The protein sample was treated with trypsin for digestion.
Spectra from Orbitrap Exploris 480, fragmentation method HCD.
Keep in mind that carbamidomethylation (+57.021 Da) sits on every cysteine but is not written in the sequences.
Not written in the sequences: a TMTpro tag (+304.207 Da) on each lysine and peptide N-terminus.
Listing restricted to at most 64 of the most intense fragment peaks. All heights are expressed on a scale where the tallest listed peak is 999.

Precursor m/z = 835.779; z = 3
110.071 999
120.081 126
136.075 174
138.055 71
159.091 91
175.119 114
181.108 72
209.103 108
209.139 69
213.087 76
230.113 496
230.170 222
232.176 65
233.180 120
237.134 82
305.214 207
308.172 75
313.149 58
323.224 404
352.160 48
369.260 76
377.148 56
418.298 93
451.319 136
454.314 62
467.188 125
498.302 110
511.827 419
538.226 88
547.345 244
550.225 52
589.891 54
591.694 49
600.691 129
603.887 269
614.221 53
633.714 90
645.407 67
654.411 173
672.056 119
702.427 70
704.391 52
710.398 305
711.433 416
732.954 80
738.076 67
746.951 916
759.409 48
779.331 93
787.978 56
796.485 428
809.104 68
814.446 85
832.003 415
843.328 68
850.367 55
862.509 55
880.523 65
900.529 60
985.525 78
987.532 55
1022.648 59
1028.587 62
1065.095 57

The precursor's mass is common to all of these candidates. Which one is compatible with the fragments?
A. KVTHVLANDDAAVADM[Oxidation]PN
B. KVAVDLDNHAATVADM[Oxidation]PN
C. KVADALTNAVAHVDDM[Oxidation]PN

C: KVADALTNAVAHVDDM[Oxidation]PN.

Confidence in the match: very high
Annotated peaks: [(230.113, "y2"), (377.148, "y3"), (843.328, "y7"), (369.260, "b1 2+"), (454.314, "b3 2+"), (1022.648, "b4"), (511.827, "b4 2+"), (547.345, "b5 2+"), (603.887, "b6 2+"), (654.411, "b7 2+"), (711.433, "b8 2+"), (746.951, "b9 2+"), (796.485, "b10 2+"), (832.003, "b11 2+"), (900.529, "b12 2+"), (1065.095, "b15 2+"), (213.087, "y2-NH3"), (313.149, "y3-CH4SO"), (779.331, "y7-CH4SO"), (850.367, "y8-CH4SO"), (645.407, "b7-H2O 2+"), (702.427, "b8-H2O 2+"), (787.978, "b10-NH3 2+"), (814.446, "precursor-CH4SO 3+"), (181.108, "AH-CO internal"), (209.103, "AH internal"), (209.139, "HV-CO internal"), (237.134, "HV internal"), (308.172, "VAH internal"), (352.160, "HVD internal"), (467.188, "HVDD internal"), (110.071, "imm. H"), (305.214, "tag ion")]